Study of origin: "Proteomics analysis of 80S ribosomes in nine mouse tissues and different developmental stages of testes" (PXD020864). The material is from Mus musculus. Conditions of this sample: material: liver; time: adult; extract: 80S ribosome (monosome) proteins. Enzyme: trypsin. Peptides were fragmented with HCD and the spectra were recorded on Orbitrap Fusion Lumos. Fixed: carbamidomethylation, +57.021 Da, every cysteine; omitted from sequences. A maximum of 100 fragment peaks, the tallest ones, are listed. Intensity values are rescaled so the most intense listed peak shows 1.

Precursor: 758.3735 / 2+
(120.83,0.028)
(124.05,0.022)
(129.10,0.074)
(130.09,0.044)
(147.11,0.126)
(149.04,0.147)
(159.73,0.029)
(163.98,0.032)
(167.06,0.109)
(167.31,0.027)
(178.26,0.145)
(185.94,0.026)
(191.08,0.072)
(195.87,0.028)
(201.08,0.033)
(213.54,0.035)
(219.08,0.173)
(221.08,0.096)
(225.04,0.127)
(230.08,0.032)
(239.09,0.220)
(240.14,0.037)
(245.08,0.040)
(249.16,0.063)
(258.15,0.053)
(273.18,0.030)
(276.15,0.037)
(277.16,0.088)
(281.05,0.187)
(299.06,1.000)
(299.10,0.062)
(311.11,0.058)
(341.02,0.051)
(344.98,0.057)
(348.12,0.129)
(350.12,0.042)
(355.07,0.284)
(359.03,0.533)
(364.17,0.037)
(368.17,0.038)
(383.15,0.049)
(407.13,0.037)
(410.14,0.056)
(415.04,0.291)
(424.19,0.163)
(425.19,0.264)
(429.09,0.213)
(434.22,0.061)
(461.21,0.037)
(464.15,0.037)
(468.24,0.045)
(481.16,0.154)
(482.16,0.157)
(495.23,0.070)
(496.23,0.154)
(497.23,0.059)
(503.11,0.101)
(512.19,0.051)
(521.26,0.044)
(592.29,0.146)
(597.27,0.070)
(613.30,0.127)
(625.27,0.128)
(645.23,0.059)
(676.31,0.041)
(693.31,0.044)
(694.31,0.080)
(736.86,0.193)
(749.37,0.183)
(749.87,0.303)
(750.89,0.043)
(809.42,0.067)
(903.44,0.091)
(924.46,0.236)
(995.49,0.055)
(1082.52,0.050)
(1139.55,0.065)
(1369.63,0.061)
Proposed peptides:
1. (+43.01)-GGARVEPVDASGTEK (0.50)
Identified fragments: precursor-NH3++ (749.87) | b9 (924.46) | precursor-H2O++ (749.37) | y6 (592.29) | b6 (613.30) | y1 (147.11) | y9 (903.44) | y1-H2O (129.10) | b8 (809.42) | b12 (1139.55) | y4 (434.22) | b14 (1369.63) | b10 (995.49) | y2-H2O (258.15) | b11 (1082.52) | y5 (521.26) | y1-NH3 (130.09) | b14-H2O++ (676.31) | b4-NH3 (368.17) | y2 (276.15)